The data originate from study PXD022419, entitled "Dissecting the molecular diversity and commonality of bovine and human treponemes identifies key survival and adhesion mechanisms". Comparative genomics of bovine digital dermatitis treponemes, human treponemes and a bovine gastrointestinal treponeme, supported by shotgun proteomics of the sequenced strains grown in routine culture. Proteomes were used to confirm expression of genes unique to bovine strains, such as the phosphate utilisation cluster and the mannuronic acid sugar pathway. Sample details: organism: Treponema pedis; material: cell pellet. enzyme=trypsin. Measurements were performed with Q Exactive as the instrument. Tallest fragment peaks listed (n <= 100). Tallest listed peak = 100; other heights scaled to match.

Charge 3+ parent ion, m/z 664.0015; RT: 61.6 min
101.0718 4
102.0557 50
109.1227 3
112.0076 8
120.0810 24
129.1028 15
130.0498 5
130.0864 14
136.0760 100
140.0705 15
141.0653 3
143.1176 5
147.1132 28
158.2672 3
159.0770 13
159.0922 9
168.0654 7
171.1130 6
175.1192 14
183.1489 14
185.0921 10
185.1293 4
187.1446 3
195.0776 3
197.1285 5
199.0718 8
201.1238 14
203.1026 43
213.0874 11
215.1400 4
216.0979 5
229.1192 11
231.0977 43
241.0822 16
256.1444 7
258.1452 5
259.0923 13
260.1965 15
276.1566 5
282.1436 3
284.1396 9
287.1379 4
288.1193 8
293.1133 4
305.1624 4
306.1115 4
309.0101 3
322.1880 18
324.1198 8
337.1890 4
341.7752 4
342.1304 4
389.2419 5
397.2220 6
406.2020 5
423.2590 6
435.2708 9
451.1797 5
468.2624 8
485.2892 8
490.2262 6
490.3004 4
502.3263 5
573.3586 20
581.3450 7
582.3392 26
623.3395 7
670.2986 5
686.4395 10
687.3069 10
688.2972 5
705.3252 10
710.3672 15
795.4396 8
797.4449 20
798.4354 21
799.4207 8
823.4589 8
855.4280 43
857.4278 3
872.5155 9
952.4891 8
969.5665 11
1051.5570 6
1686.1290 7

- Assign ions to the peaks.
  102.0557	imm. E
129.1028	y1-H2O
130.0864	y1-NH3
136.0760	imm. Y
141.0653	b2-H2O
147.1132	y1
159.0770	b2
260.1965	y2
288.1193	SAE internal
306.1115	b3
423.2590	y3
451.1797	SAEY internal
490.2262	b5
623.3395	y5
687.3069	b7-H2O
688.2972	b7-NH3
705.3252	b7
710.3672	y6
823.4589	y7
952.4891	y8
1051.5570	y9

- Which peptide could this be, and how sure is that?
  TGM(ox)LATNYAVELSAEYLK (confidence 99%)
Another precursor seems to contribute: TEEPWIALIEK [z=2] - b2 231.0977, y2 276.1566, y3 389.2419, y4 502.3263, y5 573.3586, y6 686.4395